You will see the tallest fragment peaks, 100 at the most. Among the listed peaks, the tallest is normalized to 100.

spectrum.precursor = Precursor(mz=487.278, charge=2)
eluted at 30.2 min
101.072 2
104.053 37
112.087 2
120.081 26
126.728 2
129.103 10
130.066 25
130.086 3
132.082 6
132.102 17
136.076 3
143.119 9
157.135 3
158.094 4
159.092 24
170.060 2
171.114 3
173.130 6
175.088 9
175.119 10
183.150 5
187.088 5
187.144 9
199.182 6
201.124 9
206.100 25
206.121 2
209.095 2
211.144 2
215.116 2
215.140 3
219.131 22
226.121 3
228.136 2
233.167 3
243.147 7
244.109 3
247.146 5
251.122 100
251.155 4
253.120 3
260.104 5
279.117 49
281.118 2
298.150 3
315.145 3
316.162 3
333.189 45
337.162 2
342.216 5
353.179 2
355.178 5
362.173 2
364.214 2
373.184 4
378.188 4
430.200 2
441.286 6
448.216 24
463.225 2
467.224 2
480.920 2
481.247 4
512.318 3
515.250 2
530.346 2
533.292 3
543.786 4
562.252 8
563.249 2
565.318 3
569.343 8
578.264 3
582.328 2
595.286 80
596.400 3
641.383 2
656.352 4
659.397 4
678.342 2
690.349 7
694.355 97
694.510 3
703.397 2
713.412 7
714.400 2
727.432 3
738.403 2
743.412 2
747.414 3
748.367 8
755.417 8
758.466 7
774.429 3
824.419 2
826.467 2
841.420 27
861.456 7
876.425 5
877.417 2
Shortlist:
#1 NKVVAGWSL 0.85
Mods: none
Formula: C45H72N12O12
Theoretical neutral mass: 972.5393 Da
Share of listed intensity explained: 13%
Bond coverage: 7 of 8
Peptide ends: one end was not made by the enzyme
Residues whose order the peaks leave open: N1-K2
Ion assignments: 132.102 = y1; 159.092 = W immonium; 201.124 = y2-H2O; 219.131 = y2; 226.121 = b2-NH3; 243.147 = b2; 342.216 = b3; 441.286 = b4; 512.318 = b5; 569.343 = b6; 713.412 = y7-H2O; 727.432 = a7; 738.403 = b7-NH3; 755.417 = b7

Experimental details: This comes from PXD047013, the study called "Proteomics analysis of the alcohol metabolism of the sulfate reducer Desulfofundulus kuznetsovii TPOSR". This sample is of Desulfofundulus sp. TPOSR origin. Recorded for this sample: strain: TPOSR (DSM 110707); genome: GCF_011393055.1; material: cells; treatment: lactate (20 mM) as electron donor; time: mid-exponential phase. Protease used: trypsin. Spectra from Orbitrap Exploris 480, fragmentation method HCD.